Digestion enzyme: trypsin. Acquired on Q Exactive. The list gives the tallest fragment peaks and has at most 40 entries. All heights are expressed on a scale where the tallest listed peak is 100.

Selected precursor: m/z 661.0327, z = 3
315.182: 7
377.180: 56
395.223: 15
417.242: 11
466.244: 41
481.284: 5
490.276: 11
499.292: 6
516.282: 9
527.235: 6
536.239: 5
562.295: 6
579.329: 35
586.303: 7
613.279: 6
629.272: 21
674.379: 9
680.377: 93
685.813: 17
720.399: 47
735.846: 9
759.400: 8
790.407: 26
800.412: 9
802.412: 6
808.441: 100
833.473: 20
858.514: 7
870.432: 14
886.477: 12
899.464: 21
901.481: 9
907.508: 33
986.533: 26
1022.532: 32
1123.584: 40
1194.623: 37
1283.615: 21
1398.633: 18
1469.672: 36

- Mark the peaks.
  y3 +YQR (466.244), y4 +L (579.329), y5 +T (680.377), y6 +Q (808.441), y7 +V (907.508), y8 +D (1022.532), y9 +T (1123.584), y9²⁺ (562.295), y10 +A (1194.623), b9 (858.514)

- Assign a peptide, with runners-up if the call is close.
  1. VFIGLSGLATDVQTLYQR (secure)